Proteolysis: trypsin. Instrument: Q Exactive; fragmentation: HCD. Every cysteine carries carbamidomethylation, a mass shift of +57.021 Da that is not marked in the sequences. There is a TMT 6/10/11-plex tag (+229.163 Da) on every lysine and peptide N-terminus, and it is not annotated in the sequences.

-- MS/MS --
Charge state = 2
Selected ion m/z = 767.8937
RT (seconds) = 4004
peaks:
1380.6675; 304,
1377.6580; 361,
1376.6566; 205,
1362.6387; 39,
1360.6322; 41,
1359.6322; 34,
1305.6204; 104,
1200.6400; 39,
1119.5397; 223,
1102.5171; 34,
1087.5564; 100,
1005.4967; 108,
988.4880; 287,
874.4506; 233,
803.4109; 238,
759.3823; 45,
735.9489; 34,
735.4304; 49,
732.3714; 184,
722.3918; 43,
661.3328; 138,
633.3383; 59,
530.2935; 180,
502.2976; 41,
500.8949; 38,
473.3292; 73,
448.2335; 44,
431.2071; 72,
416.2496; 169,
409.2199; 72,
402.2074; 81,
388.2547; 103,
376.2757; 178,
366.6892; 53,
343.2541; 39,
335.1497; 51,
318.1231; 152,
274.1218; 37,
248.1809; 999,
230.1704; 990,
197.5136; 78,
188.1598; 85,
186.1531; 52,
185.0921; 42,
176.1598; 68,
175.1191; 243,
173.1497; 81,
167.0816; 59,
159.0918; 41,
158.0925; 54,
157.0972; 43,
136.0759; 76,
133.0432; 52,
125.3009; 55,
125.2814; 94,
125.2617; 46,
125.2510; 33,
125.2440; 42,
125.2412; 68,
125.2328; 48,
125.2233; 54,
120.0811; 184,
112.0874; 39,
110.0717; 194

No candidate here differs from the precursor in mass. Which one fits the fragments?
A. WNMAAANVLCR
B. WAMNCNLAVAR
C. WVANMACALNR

A, sequence WNMAAANVLCR. For the b and y ions, the match counts are 14 for A, 6 for B and 3 for C.

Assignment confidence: near certain
Peak identities: Imm-R-17 = 112.0874, Imm-C(cam) = 133.0432, y1-17 = 158.0925, Imm-W = 159.0918, y1 = 175.1191, tag ion = 230.1704, int. MAA = 274.1218, y2-17 = 318.1231, y2 = 335.1497, a1 = 388.2547, b1 = 416.2496, y3-17 = 431.2071, y3 = 448.2335, a2 = 502.2976, b2 = 530.2935, a3 = 633.3383, b3 = 661.3328, b4 = 732.3714, parent-17^2 = 759.3823, b5 = 803.4109, b6 = 874.4506, b7 = 988.4880, y9 = 1005.4967, b8 = 1087.5564, y10-17 = 1102.5171, y10 = 1119.5397, b9 = 1200.6400